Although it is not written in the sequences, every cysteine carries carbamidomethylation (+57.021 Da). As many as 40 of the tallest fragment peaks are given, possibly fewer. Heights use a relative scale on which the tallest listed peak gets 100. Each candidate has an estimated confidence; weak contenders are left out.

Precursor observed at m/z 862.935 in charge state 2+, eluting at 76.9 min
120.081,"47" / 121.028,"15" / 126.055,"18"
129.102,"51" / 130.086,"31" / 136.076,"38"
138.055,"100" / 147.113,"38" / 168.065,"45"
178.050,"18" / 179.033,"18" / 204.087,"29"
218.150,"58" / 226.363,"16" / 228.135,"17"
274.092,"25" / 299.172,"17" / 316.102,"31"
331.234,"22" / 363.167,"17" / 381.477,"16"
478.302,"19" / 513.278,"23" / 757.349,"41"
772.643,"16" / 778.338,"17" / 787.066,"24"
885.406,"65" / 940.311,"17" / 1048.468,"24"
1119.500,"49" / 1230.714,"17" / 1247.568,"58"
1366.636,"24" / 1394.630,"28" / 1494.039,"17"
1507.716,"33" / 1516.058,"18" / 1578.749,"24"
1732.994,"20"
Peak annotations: immonium F = 120.08, y1-H2O = 129.10, y1-NH3 = 130.09, immonium Y = 136.08, y1 = 147.11, y2 = 218.15, y3 = 331.23, internal QYA = 363.17, y4 = 478.30, b5 = 513.28, b7 = 757.35, b8 = 885.41, b9 = 1048.47, b10 = 1119.50, b11 = 1247.57, a12 = 1366.64, b12 = 1394.63, b13 = 1507.72, b14 = 1578.75
Assignment: RAGLDEDQYAQFLAK
Probability: 99%
Next best: none
Mods: none | Bonds covered: 9 of 14 | Protein's organism: Dicentrarchus labrax | Measured neutral mass: 1723.855 Da | Order taken from the database: R1-D5, E6-D7

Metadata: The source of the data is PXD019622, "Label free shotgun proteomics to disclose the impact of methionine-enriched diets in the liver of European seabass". The sample was taken from Dicentrarchus labrax. Experimental condition: material: liver; time: 85 days of feeding. Digestion was done with trypsin. Instrument of acquisition: Q Exactive.